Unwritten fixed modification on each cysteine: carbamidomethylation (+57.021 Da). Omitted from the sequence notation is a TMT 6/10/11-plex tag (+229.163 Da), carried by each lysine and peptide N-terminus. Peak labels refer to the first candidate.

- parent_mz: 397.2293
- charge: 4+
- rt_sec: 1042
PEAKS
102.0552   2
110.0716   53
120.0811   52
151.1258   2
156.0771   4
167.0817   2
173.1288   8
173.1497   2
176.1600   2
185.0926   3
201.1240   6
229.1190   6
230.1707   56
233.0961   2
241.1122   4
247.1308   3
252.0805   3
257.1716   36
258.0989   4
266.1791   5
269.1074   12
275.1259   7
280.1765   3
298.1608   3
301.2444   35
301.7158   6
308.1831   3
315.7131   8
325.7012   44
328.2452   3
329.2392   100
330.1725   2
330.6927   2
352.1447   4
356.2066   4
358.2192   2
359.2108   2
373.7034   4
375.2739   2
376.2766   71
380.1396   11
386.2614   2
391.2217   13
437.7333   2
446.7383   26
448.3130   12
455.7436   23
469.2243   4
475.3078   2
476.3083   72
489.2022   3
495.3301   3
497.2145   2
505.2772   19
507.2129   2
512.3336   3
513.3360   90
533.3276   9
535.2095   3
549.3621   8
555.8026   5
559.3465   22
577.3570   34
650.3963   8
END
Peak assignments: 102.0552 [immonium E], 110.0716 [immonium H], 120.0811 [immonium F], 173.1288 [int(TV-CO)], 201.1240 [int(TV)], 229.1190 [int(VE)], 230.1707 [tag ion], 241.1122 [int(MH-CO)], 247.1308 [int(HH-CO)], 257.1716 [y2++], 269.1074 [int(MH)], 275.1259 [int(HH)], 301.2444 [a1], 325.7012 [y3++], 329.2392 [b1], 376.2766 [y1], 391.2217 [y4++], 446.7383 [y5-H2O++], 448.3130 [a2], 455.7436 [y5++], 476.3083 [b2], 505.2772 [y6++], 513.3360 [y2], 535.2095 [int(EMHH)], 549.3621 [a3], 555.8026 [y7++], 559.3465 [b3-H2O], 577.3570 [b3], 650.3963 [y3]
Ranked matches:
  VFTVEMHHK (prob. 99%)
Mods: only the fixed ones; Chemical formula: C67[13C]8H118N16[15N]2O17S; Theoretical neutral mass: 1584.8852 Da; Mass error: +1.8 ppm; Explained intensity: 87%; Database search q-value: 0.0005; Observed mass: 1584.888 Da; Order taken from the database: none

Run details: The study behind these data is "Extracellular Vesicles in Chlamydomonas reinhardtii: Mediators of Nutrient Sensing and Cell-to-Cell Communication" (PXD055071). Organism of origin: Chlamydomonas reinhardtii. Experimental condition: material: extracellular vesicles from culture medium. The peptides come from proteins digested with trypsin. Fragmentation by HCD; spectra measured on Orbitrap Fusion.